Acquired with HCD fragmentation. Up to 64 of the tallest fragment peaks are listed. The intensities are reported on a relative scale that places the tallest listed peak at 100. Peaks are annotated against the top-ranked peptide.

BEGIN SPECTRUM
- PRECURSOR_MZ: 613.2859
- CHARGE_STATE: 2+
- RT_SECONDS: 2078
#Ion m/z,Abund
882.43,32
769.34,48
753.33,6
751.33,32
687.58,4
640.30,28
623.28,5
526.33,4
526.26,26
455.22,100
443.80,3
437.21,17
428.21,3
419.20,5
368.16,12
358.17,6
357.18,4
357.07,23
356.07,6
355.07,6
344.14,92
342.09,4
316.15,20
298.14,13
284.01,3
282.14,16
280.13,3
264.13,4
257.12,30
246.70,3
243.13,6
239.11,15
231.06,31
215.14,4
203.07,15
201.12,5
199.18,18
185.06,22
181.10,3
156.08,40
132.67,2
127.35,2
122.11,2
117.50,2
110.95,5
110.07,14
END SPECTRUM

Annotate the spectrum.
156.08 is y1 +H; 257.12 is y2 +T; 358.17 is y3 +T; 455.22 is y4 +P; 526.26 is y5 +A; 640.30 is y6 +N; 769.34 is y7 +E; 882.43 is y8 +I; 231.06 is b2 +DD; 344.14 is b3 +I; 239.11 is y2-H2O; 437.21 is y4-H2O; 623.28 is y6-NH3; 751.33 is y7-H2O; 203.07 is a2; 316.15 is a3; 215.14 is internal-IE-CO; 243.13 is internal-IE; 357.18 is internal-IEN; 428.21 is internal-IENA; 110.07 is Imm-H

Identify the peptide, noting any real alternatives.
DDIIENAPTTH (confident, 99%)

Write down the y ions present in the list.
y1, y2, y3, y4, y5, y6, y7 and y8.

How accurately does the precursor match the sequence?
We calculate m/z 613.2884, so the error is -4.1 ppm.

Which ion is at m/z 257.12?
It is y2 at m/z 257.12: the last 2 residues (TH), charge 1+.

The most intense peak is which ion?
The signal at m/z 455.22 is annotated y4: the last 4 residues (PTTH), charge 1+.